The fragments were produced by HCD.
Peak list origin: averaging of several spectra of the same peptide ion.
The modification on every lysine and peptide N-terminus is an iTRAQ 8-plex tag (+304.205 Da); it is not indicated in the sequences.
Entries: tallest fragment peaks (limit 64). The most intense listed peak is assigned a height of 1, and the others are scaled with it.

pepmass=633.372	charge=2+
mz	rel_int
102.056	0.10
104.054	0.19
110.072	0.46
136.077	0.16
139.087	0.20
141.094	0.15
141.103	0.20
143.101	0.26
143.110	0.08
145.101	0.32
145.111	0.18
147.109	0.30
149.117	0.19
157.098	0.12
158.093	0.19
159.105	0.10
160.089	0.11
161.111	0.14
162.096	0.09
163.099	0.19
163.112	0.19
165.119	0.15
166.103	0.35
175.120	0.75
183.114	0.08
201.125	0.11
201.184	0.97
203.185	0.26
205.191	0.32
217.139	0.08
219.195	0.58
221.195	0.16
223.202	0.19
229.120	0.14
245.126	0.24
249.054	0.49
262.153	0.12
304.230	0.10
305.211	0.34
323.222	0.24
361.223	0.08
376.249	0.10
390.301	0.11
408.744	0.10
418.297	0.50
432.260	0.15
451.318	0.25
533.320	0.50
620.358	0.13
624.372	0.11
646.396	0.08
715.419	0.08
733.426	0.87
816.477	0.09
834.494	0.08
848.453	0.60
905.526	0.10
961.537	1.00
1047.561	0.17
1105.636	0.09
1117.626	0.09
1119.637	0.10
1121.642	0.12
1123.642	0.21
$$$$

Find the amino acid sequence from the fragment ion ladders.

For precursor m/z 633.372 and charge 2+: neutral mass 1264.729 Da.

For the y series, read from the C-terminus and start from water plus a proton (19.018):
y1 175.120: +156.102 = R
y2 262.153: +87.033 = S
y3 361.223: +99.070 = V
y4 432.260: +71.037 = A
y6 646.396: +214.136 = possibly L/I + T
y8 848.453: +202.057 = possibly D + S
Last y -> MH+ (whole peptide): 417.28 = L/I with the terminal +304.21

The b-ion series, read from the N-terminus, with a start of 1.007 (one proton):
b1 418.297: +417.290 = L/I with the terminal +304.21
b2 533.320: +115.023 = D
b3 620.358: +87.038 = S
b5 834.494: +214.136 = possibly L/I + T
b6 905.526: +71.032 = A
From the final b ion to the full peptide (MH+, water subtracted): 342.20 = possibly R + W

Result: LDS{214.136}AVSR, incomplete where a mass is shown. L = Leu or Ile.

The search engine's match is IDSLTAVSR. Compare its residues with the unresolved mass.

LT accounts for the 214.136 gap (calc. 214.132).
Total: 1264.729 Da calculated, 1264.729 Da from the precursor.

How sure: 0.99
Fragment matches:
175.120: y1+
848.453: y8+
533.320: b2+
418.297: b1+
305.211: tag ion
245.126: y2-NH3+
158.093: y1-NH3+
432.260: y4+
620.358: b3+
262.153: y2+
390.301: a1+
624.372: p-H2O++
905.526: b6+
816.477: b5-H2O+
646.396: y6+
834.494: b5+
361.223: y3+